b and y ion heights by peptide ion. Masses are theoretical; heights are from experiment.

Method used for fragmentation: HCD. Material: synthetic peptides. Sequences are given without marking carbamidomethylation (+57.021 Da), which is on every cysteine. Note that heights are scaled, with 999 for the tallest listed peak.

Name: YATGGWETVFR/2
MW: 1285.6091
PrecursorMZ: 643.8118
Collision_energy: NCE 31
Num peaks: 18
175.119 999 y1
235.108 623 b2
322.187 181 y2
326.177 109 y5^2+
336.155 162 b3
419.216 87 y6^2+
421.256 135 y3
522.303 124 y4
562.280 24 y10^2+
651.346 208 y5
765.320 16 b7
837.425 247 y6
866.368 18 b8
894.447 206 y7
951.468 511 y8
1052.516 519 y9
1112.505 35 b10
1123.553 211 y10

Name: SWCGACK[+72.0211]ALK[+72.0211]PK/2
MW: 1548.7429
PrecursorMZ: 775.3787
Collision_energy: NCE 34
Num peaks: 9
147.113 345 y1
244.166 999 y2
274.119 627 b2
444.282 553 y3
491.171 64 b4
557.366 152 y4
628.403 274 y5
828.519 177 y6
1116.608 90 y9

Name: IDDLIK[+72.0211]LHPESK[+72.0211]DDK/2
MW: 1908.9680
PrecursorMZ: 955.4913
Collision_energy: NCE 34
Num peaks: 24
147.113 155 y1
229.118 137 b2
262.140 162 y2
344.145 726 b3
377.167 55 y3
442.260 41 b7^2+
457.229 353 b4
570.313 113 b5
577.283 41 y4
664.315 244 y5
670.838 73 y10^2+
770.429 125 b6
783.922 82 y12^2+
793.357 56 y6
841.436 76 y13^2+
890.410 999 y7
898.949 35 y14^2+
1020.572 86 b8
1027.469 395 y8
1140.553 257 y9
1340.669 334 y10
1453.753 91 y11
1648.843 42 b13
1763.870 34 b14

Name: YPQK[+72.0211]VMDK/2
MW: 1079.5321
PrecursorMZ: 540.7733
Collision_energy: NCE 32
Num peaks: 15
147.113 602 y1
261.123 42 b2
262.140 117 y2
389.182 34 b3
393.180 194 y3
410.715 18 y6^2+
459.242 999 y7^2+
492.249 100 y4
589.298 56 b4
688.366 595 b5
692.365 159 y5
819.407 23 b6
820.423 140 y6
917.476 222 y7
934.434 22 b7

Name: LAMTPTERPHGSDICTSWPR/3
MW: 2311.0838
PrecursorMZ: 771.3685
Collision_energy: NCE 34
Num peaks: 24
175.119 50 y1
185.128 212 b2
272.172 74 y2
316.169 39 b3
417.217 31 b4
458.251 20 y3
545.283 20 y4
646.331 42 y5
697.330 9 b13^2+
706.822 19 y12^2+
784.873 40 y13^2+
806.361 53 y6
849.394 33 y14^2+
899.918 112 y15^2+
919.445 142 y7
927.927 9 b17^2+
948.445 999 y16^2+
997.514 15 b9
998.968 283 y17^2+
1034.472 17 y8
1064.489 285 y18^2+
1100.007 120 y19^2+
1178.526 40 y10
1412.638 72 y12

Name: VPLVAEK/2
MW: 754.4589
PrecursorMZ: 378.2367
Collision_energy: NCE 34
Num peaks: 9
147.113 466 y1
197.128 128 b2
276.155 359 y2
310.213 437 b3
328.703 688 y6^2+
347.193 851 y3
446.261 999 y4
559.345 879 y5
656.398 410 y6

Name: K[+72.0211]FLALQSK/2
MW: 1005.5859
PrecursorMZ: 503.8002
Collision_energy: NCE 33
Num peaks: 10
147.113 326 y1
234.145 321 y2
348.192 372 b2
362.203 235 y3
461.276 256 b3
475.287 299 y4
532.313 76 b4
546.325 516 y5
659.409 999 y6
806.477 397 y7

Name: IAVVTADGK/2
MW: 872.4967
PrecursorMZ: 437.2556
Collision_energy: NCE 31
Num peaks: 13
147.113 301 y1
185.128 999 b2
204.134 198 y2
246.127 20 y5^2+
284.197 123 b3
319.161 112 y3
383.265 14 b4
390.198 166 y4
491.246 318 y5
590.314 188 y6
689.383 219 y7
727.398 10 b8
760.420 63 y8

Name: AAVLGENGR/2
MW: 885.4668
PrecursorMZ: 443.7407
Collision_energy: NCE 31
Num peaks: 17
143.081 234 b2
175.119 148 y1
232.140 16 y2
242.150 374 b3
323.169 50 y6^2+
346.183 106 y3
355.234 7 b4
372.704 13 y7^2+
408.222 8 y8^2+
412.255 5 b5
475.226 66 y4
532.247 999 y5
541.298 2 b6
645.331 739 y6
655.341 3 b7
744.400 122 y7
815.437 21 y8

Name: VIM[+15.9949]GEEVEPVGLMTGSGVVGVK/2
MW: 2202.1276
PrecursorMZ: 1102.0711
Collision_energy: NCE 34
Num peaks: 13
147.113 125 y1
213.160 174 b2
360.195 151 b3
402.271 177 y4
546.259 138 b5
675.302 116 b6
774.370 107 b7
803.462 195 y9
934.503 146 y10
1104.608 284 y12
1300.729 999 y14
1429.772 216 y15
1528.840 113 y16

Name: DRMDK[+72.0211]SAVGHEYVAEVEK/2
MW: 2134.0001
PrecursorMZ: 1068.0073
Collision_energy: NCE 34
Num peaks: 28
147.113 93 y1
276.155 174 y2
375.224 211 y3
504.266 99 y4
518.203 276 b4
575.304 299 y5
585.272 407 b10^2+
649.793 999 b11^2+
674.372 86 y6
731.325 854 b12^2+
780.859 440 b13^2+
816.378 469 b14^2+
837.435 143 y7
876.388 175 b7
880.899 622 b15^2+
930.433 93 b16^2+
966.478 60 y8
975.456 273 b8
994.955 120 b17^2+
1010.494 118 y17^2+
1032.478 270 b9
1160.558 62 y10
1169.537 147 b10
1298.579 183 b11
1461.643 95 b12
1560.711 62 b13
1617.812 70 y14
1760.791 137 b15

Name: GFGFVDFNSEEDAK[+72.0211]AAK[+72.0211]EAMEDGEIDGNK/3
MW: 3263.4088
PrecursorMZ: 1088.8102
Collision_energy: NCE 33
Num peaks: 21
147.113 167 y1
205.097 236 b2
261.156 175 y2
262.119 253 b3
318.177 801 y3
409.187 121 b4
433.204 999 y4
546.288 449 y5
623.282 196 b6
732.352 793 y7
770.351 122 b7
847.379 710 y8
976.422 737 y9
1107.462 938 y10
1178.499 979 y11
1307.542 909 y12
1415.575 246 b13
1507.658 342 y13
1578.695 242 y14
1649.732 145 y15
1757.765 113 b16

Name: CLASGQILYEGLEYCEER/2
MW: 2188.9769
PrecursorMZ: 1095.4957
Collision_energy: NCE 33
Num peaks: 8
175.119 999 y1
274.122 300 b2
304.162 142 y2
345.159 339 b3
1055.446 352 y8
1184.489 233 y9
1347.552 351 y10
1460.636 219 y11

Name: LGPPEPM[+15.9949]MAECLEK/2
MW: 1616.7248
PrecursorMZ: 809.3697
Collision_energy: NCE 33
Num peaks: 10
147.113 338 y1
171.113 71 b2
268.166 54 b3
276.155 96 y2
365.218 35 b4
389.239 47 y3
494.261 133 b5
749.350 784 y6
752.828 999 y13^2+
1229.500 60 b11